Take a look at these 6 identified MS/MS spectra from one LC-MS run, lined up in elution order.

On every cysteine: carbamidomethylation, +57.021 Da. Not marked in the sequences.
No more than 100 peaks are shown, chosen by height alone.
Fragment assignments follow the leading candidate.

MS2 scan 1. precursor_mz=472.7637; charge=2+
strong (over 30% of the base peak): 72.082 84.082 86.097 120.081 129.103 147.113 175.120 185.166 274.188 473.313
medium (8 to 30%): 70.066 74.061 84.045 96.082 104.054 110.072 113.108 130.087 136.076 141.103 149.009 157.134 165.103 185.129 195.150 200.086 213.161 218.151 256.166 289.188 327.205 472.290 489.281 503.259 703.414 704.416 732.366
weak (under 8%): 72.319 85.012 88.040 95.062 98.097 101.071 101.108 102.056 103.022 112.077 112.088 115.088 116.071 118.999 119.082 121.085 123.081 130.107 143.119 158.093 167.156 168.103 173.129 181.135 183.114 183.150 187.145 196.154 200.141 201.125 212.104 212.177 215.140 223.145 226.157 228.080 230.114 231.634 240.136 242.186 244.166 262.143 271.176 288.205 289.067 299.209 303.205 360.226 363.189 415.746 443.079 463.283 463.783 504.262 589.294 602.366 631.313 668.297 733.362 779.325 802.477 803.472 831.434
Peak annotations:
175.120 → y1 +R
274.188 → y2 +V
503.259 → y5 +GGD
631.313 → y6 +Q
732.366 → y7 +T
831.434 → y8 +V
213.161 → b2 +LV
158.093 → y1-NH3
195.150 → b2-H2O
185.166 → a2
72.082 → V immonium
74.061 → T immonium
84.045 → Q-NH3 immonium
86.097 → L/I immonium
88.040 → D immonium
101.071 → Q immonium
112.088 → R-NH3 immonium
196.154 → b2-H2O M+1
504.262 → y5 M+1
Best match: LVTQGGDVR
Assignment confidence: 0.99
Alternative assignments: nothing close
Mods: none; Explained intensity: 28%; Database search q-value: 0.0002; Taxon: Kuenenia stuttgartiensis

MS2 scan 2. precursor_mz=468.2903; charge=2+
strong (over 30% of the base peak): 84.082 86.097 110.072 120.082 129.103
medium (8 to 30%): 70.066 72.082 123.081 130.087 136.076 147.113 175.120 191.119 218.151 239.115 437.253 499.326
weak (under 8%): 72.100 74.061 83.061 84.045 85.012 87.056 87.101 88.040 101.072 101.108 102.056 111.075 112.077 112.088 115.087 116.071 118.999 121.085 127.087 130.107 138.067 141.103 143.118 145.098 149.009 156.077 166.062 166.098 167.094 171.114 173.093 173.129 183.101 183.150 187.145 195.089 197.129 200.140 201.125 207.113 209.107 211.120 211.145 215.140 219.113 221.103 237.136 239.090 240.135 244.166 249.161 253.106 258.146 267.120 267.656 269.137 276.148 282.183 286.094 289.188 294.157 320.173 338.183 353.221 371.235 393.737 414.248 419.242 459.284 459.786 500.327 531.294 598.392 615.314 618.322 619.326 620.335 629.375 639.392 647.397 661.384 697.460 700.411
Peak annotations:
147.113 → y1 +K
218.151 → y2 +A
289.188 → y3 +A
499.326 → y5 +PL
598.392 → y6 +V
697.460 → y7 +V
239.115 → b2 +HT
338.183 → b3 +V
437.253 → b4 +V
267.656 → b5^2 +P
129.103 → y1-H2O
130.087 → y1-NH3
200.140 → y2-H2O
201.125 → y2-NH3
221.103 → b2-H2O
320.173 → b3-H2O
419.242 → b4-H2O
629.375 → b6-H2O
700.411 → b7-H2O
211.120 → a2
459.284 → precursor-H2O^2
183.150 → internal-PL-CO
197.129 → internal-VP
211.145 → internal-PL
282.183 → internal-PLA
353.221 → internal-PLAA
70.066 → P immonium
72.082 → V immonium
74.061 → T immonium
84.082 → K-NH3 immonium
86.097 → L/I immonium
101.108 → K immonium
110.072 → H immonium
87.101 → L/I immonium M+1
111.075 → H immonium M+1
130.107 → y1-H2O M+1
459.786 → precursor-H2O^2 M+1
500.327 → y5 M+1
Best match: HTVVPLAAK
Assignment confidence: 0.99
Alternative assignments: nothing close
Mods: none; Explained intensity: 64%; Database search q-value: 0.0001

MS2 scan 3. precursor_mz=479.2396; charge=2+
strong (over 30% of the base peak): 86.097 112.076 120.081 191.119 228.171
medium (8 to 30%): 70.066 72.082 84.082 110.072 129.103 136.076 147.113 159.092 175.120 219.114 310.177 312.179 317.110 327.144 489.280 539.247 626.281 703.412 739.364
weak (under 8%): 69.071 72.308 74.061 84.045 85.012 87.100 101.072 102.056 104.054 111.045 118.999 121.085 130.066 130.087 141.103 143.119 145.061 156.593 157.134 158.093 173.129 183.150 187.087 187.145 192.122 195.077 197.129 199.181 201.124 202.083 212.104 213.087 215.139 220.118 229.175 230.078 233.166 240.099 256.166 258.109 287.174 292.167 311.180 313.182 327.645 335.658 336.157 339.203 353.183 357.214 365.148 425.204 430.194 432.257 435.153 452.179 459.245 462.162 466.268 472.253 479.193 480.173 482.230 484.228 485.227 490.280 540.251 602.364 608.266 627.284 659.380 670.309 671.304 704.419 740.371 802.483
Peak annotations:
147.113 → y1 +K
310.177 → y2 +Y
425.204 → y3 +D
482.230 → y4 +G
539.247 → y5 +G
626.281 → y6 +S
739.364 → y7 +I
219.114 → b2 +AF
129.103 → y1-H2O
130.087 → y1-NH3
292.167 → y2-H2O
608.266 → y6-H2O
191.119 → a2
145.061 → internal-SG
173.129 → internal-IS-CO
201.124 → internal-IS
202.083 → internal-SGG
230.078 → internal-GGD
317.110 → internal-SGGD
84.082 → K-NH3 immonium
86.097 → L/I immonium
120.081 → F immonium
136.076 → Y immonium
87.100 → L/I immonium M+1
121.085 → F immonium M+1
192.122 → a2 M+1
220.118 → b2 M+1
311.180 → y2 M+1
540.251 → y5 M+1
627.284 → y6 M+1
740.371 → y7 M+1
Best match: AFISGGDYK
Assignment confidence: 0.99
Alternative assignments: nothing close
Mods: none; Explained intensity: 55%; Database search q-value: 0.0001; Taxon: Kuenenia stuttgartiensis

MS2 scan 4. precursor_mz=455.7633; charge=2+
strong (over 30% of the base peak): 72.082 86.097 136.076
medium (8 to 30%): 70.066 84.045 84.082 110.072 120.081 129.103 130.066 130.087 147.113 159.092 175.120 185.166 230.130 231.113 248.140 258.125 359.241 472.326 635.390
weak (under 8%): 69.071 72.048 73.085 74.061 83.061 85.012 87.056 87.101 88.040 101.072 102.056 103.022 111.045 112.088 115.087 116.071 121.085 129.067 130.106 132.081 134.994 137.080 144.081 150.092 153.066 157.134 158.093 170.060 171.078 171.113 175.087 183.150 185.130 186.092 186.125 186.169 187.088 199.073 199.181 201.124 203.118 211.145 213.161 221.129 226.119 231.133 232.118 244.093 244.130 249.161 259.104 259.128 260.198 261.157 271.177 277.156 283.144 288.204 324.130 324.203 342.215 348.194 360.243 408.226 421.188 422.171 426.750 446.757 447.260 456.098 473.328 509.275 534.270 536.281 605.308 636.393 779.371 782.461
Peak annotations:
175.120 → y1 +R
288.204 → y2 +L
359.241 → y3 +A
472.326 → y4 +L
635.390 → y5 +Y
782.461 → y6 +F
158.093 → y1-NH3
271.177 → y2-NH3
342.215 → y3-NH3
258.125 → b2-H2O
421.188 → b3-H2O
422.171 → b3-NH3
534.270 → b4-H2O
605.308 → b5-H2O
101.072 → a1
248.140 → a2
446.757 → precursor-H2O^2
157.134 → internal-LA-CO
185.130 → internal-LA
249.161 → internal-YL-CO
277.156 → internal-YL
348.194 → internal-YLA
84.045 → Q-NH3 immonium
86.097 → L/I immonium
112.088 → R-NH3 immonium
120.081 → F immonium
136.076 → Y immonium
87.101 → L/I immonium M+1
121.085 → F immonium M+1
137.080 → Y immonium M+1
259.128 → b2-H2O M+1
360.243 → y3 M+1
447.260 → precursor-H2O^2 M+1
473.328 → y4 M+1
636.393 → y5 M+1
Best match: QFYLALR
Assignment confidence: 0.99
Alternative assignments: nothing close
Mods: none; Explained intensity: 52%; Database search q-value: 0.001

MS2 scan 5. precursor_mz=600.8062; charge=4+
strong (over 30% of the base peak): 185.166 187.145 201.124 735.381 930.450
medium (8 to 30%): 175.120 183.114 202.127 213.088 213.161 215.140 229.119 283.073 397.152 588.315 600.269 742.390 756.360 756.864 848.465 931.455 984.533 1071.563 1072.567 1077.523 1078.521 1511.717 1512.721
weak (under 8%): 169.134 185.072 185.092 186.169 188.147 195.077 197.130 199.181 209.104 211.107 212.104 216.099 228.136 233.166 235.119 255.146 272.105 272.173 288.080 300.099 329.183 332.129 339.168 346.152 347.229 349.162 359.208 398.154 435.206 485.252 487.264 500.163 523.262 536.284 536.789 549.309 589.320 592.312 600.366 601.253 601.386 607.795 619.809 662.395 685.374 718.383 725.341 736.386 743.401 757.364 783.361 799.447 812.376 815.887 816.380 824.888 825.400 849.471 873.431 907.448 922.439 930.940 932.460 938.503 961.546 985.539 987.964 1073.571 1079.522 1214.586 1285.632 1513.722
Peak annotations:
175.120 → y1 +R
485.252 → y3 +YF
685.374 → y5 +SI
742.390 → y6 +G
873.431 → y7 +M
930.450 → y8 +G
1077.523 → y9 +F
1214.586 → y10 +H
607.795 → y10^2
1285.632 → y11 +A
1511.717 → y13 +PE
756.360 → y13^2
824.888 → y14^2 +H
213.161 → b2 +VI
815.887 → y14-H2O^2
816.380 → y14-NH3^2
185.166 → a2
329.183 → internal-TLN
349.162 → internal-PNH
186.169 → a2 M+1
756.864 → y13^2 M+1
757.364 → y13^2 M+2
931.455 → y8 M+1
932.460 → y8 M+2
1078.521 → y9 M+1
1079.522 → y9 M+2
1512.721 → y13 M+1
1513.722 → y13 M+2
Best match: VITLNPNHPEAHFGMGSIYFR
Assignment confidence: 0.99
Alternative assignments: nothing close
Mods: none; Explained intensity: 30%; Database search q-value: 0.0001; Taxon: Kuenenia stuttgartiensis

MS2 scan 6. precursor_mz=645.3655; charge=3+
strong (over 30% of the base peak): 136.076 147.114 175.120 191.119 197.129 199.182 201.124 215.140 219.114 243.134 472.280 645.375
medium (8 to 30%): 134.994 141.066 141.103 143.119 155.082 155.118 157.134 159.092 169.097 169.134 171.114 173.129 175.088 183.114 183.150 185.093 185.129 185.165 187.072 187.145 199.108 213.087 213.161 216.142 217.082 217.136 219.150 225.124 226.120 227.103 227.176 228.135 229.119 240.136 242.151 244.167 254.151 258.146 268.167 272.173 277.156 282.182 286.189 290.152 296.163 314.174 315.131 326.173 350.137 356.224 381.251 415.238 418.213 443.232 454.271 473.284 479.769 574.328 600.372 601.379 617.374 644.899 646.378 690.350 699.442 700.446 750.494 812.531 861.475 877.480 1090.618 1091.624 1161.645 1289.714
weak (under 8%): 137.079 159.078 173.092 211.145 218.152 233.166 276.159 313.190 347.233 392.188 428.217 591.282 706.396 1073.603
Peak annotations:
147.114 → y1 +K
276.159 → y2 +E
472.280 → y4 +PV
600.372 → y5 +K
699.442 → y6 +V
812.531 → y7 +L
1090.618 → y9 +DY
1161.645 → y10 +A
1289.714 → y12 +GA
243.134 → b2 +EL
314.174 → b3 +A
258.146 → y2-H2O
454.271 → y4-H2O
1073.603 → y9-NH3
225.124 → b2-H2O
296.163 → b3-H2O
443.232 → b4-H2O
215.140 → a2
242.151 → internal-ALG
290.152 → internal-AFA
313.190 → internal-ALGA
315.131 → internal-GAAD
326.173 → internal-PVE
350.137 → internal-ADY
136.076 → Y immonium
137.079 → Y immonium M+1
216.142 → a2 M+1
473.284 → y4 M+1
601.379 → y5 M+1
700.446 → y6 M+1
1091.624 → y9 M+1
Best match: ELAFALGAADYLVKPVEK
Assignment confidence: 0.99
Alternative assignments: nothing close
Mods: none; Explained intensity: 38%; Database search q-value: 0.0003; Taxon: Kuenenia stuttgartiensis

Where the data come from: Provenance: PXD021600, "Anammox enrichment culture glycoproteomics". The study's record names Candidatus Kuenenia stuttgartensis and Candidatus Brocadia sapporoensis. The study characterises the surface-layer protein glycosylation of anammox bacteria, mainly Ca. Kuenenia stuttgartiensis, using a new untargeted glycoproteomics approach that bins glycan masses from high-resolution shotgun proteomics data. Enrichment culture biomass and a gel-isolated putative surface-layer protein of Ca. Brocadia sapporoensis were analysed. The digest was prepared with trypsin. Recorded with HCD fragmentation (instrument: Q Exactive).